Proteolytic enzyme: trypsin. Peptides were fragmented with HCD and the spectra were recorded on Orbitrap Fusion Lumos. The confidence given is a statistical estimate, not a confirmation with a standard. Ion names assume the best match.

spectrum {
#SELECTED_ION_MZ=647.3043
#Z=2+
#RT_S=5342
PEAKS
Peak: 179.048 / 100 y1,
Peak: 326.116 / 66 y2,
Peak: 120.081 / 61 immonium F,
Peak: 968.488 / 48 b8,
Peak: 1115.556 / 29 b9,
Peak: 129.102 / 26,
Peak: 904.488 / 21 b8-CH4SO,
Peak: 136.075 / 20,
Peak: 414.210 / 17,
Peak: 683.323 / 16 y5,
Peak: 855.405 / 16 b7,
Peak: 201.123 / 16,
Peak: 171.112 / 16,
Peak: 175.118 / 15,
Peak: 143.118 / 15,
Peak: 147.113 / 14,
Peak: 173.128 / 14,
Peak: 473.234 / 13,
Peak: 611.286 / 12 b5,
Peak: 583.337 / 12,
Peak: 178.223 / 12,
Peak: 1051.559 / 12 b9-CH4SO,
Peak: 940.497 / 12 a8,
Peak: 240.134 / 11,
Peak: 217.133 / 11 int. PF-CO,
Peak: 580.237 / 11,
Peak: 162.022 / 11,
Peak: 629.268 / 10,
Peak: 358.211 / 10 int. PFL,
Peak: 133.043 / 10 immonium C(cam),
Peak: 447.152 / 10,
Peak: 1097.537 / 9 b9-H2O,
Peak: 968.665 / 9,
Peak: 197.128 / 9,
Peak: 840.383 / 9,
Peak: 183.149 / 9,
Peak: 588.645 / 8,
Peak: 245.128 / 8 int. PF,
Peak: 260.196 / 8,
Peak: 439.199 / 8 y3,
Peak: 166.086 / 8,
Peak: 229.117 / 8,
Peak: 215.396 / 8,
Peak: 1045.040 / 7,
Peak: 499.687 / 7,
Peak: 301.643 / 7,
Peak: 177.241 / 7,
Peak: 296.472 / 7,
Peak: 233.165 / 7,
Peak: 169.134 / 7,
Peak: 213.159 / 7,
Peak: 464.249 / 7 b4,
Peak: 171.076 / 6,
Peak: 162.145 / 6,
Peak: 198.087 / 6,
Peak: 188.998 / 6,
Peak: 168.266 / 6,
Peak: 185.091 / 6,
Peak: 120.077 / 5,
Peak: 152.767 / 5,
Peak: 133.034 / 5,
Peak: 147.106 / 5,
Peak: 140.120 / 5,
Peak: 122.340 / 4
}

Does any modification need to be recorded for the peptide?
Yes - oxidation on M5 and carbamidomethylation on C10.

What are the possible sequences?
KFSTM(+15.99)PFLFC(+57.02)
Confidence in the match: confident

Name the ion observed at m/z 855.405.
The peak at m/z 855.405 is assigned to b7, which represents the first 7 residues (KFSTMPF), charge 1+.

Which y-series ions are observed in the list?
y1, y2, y3 and y5.

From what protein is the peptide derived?
Collagen alpha-1(IV) chain (COL4A1, P02462), residues 1496 to 1505.

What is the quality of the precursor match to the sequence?
Taking 647.3040 as the calculated m/z, the error equals +0.5 ppm.